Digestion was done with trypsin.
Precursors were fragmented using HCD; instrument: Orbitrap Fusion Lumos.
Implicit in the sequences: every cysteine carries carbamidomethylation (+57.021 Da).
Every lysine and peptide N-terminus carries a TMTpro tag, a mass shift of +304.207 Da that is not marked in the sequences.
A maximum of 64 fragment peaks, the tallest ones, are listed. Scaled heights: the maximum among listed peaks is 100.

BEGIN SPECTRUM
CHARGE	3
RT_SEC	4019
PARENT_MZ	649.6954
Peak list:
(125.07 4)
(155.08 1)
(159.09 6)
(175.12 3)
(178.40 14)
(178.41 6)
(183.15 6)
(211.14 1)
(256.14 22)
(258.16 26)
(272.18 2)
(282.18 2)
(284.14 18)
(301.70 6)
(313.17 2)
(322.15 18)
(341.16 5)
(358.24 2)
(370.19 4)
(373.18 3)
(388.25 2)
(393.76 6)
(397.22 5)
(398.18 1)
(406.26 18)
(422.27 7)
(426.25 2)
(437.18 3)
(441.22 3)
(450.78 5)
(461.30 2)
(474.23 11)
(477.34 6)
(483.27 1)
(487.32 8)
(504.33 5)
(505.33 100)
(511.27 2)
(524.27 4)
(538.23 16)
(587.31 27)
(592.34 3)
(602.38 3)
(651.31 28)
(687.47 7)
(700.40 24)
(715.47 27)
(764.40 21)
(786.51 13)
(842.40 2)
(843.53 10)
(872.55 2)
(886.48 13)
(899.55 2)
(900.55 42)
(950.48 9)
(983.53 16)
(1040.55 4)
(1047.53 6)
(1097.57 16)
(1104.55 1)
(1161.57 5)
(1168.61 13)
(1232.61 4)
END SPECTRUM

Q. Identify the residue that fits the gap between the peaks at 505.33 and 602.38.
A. Spacing 97.05 -> proline (P), residue mass 97.05.

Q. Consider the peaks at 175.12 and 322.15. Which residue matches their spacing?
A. The step is 147.03; methionine (M) with oxidation has residue mass 147.04 and matches it.

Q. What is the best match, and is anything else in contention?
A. TVPIAGGPWLITDM(ox)R (99%)

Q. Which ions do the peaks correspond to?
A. internal GP at 155.08, Imm-W at 159.09, y1 at 175.12, internal PI-CO at 183.15, internal PI at 211.14, internal PW-CO at 256.14, y2-CH4SO at 258.16, internal PIA at 282.18, internal PW at 284.14, y2 at 322.15, internal GPW at 341.16, y3-CH4SO at 373.18, internal PWL at 397.22, internal GGPW at 398.18, b1 at 406.26, y3 at 437.18, y4-CH4SO at 474.23, a2 at 477.34, b2-H2O at 487.32, b2 at 505.33, y8^2 at 524.27, y4 at 538.23, y5-CH4SO at 587.31, b3 at 602.38, y5 at 651.31, a4 at 687.47, y6-CH4SO at 700.40, b4 at 715.47, y6 at 764.40, b5 at 786.51, b6 at 843.53, a7 at 872.55, y7-CH4SO at 886.48, b7 at 900.55, y7 at 950.48, y8-CH4SO at 983.53, y9-CH4SO at 1040.55, y8 at 1047.53, y10-CH4SO at 1097.57, y9 at 1104.55, y10 at 1161.57, y11-CH4SO at 1168.61, y11 at 1232.61